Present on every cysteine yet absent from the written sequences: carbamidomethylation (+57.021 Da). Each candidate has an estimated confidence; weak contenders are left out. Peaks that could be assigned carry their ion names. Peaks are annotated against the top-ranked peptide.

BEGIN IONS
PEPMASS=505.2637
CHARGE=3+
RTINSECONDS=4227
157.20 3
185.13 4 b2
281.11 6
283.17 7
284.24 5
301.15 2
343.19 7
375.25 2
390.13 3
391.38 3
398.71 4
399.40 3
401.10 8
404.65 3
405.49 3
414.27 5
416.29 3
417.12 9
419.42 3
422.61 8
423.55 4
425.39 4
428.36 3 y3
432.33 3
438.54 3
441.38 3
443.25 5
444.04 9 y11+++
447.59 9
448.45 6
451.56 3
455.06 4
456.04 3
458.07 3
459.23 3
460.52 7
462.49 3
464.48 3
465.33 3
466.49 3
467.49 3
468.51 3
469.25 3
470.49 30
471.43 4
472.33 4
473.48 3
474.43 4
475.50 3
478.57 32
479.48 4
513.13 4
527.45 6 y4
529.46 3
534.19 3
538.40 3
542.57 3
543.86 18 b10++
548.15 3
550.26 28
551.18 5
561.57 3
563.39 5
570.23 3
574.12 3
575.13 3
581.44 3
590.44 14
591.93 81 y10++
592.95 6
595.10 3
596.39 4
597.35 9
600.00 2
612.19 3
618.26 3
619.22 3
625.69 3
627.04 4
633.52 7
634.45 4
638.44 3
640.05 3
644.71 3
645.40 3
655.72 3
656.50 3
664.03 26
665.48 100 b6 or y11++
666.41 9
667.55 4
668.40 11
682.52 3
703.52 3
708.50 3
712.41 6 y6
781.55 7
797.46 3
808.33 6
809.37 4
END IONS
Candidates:
* ALM[Oxidation]GLYHGQVLCK[Label:13C(6)15N(2)], very high
Precursor error: +1.3 ppm
Matched intensity: 32%
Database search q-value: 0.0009
From protein: Trifunctional enzyme subunit alpha, mitochondrial (HADHA, P40939)
Location: 338-350
Taxon: Homo sapiens
Order taken from the database: A1-L2, G4-H7, G8-Q9, L11-K13

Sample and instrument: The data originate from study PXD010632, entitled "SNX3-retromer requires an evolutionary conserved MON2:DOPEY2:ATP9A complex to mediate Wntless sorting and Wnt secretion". The sample under study is from Homo sapiens. Experimental condition: strain: RPE-1; material: cell lysate; extract: GFP nanotrap immunoprecipitation; silac channels: GFP (light), GFP-SNX3 (medium), GFP-SNX12 (heavy). Peptides were produced with trypsin as the protease. Instrument: LTQ Orbitrap Velos, CID. Expect fragment mass errors of up to 0.5 m/z.